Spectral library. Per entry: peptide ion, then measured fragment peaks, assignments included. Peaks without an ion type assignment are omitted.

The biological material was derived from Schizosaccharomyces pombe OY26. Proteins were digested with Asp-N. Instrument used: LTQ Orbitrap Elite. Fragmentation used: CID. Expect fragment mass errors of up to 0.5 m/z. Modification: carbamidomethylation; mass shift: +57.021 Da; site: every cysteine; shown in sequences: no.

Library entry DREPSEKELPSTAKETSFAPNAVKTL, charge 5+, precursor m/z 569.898
361.25 ... 3 y3
371.80 ... 56 y7(2+)
460.29 ... 7 y4
461.41 ... 2 y4 isotope
531.35 ... 7 y5
543.03 ... 31 b9(2+)
629.52 ... 17 b17(3+)
645.39 ... 9 y6
646.43 ... 3 y6 isotope
696.25 ... 35 b6-H2O or b19-H2O(3+)
702.42 ... 100 b19(3+)
714.31 ... 2 b6
742.49 ... 11 y7
743.61 ... 3 y7 isotope
Estimated confidence: 0.99

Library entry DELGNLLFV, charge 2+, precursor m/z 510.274
216.98 ... 4 a2
245.02 ... 13 b2
265.12 ... 100 y2
358.14 ... 9 b3
378.16 ... 34 y3
379.33 ... 4 y3 isotope
415.14 ... 4 b4
529.21 ... 23 b5
530.26 ... 4 b5 isotope
624.24 ... 3 b6-H2O
625.26 ... 10 b6-NH3
642.30 ... 38 b6
643.32 ... 4 b6 isotope
662.35 ... 9 y6
737.47 ... 8 b7-H2O
738.35 ... 73 b7-NH3
739.34 ... 7 b7-NH3 isotope
755.35 ... 88 b7
756.42 ... 13 b7 isotope
775.45 ... 7 y7
884.39 ... 4 b8-H2O
885.39 ... 60 b8-NH3
886.37 ... 9 b8-NH3 isotope
902.44 ... 67 b8
903.46 ... 20 b8 isotope
Estimated confidence: 0.99

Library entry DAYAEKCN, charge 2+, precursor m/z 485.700
186.98 ... 9 b2
293.04 ... 6 y2
332.06 ... 3 b3-H2O
350.11 ... 32 b3
351.11 ... 6 b3 isotope
392.78 ... 100 y6(2+)
421.18 ... 41 y3 or b4
428.48 ... 11 y7(2+)
550.22 ... 65 y4
551.21 ... 15 y4 isotope
604.21 ... 4 y5-NH3
605.17 ... 2 y5-NH3 isotope
621.30 ... 100 y5
622.24 ... 20 y5 isotope
784.30 ... 27 y6
785.33 ... 9 y6 isotope
838.32 ... 11 b7
839.33 ... 3 b7 isotope
Estimated confidence: 0.99

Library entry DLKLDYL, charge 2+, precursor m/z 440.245
132.01 ... 14 y1
136.13 ... 4 Y immonium
201.04 ... 38 a2
229.06 ... 22 b2
295.14 ... 18 y2
339.16 ... 4 b3-H2O
357.19 ... 3 b3
358.08 ... 1 b3 isotope
410.21 ... 2 y3
470.28 ... 6 b4
471.48 ... 1 b4 isotope
505.23 ... 5 y4-H2O
523.22 ... 8 y4
585.33 ... 24 b5
586.48 ... 6 b5 isotope
633.41 ... 15 y5-H2O
634.51 ... 3 y5-H2O isotope
651.33 ... 73 y5
652.32 ... 19 y5 isotope
730.34 ... 7 b6-H2O
748.37 ... 100 b6
749.34 ... 29 b6 isotope
Estimated confidence: 0.99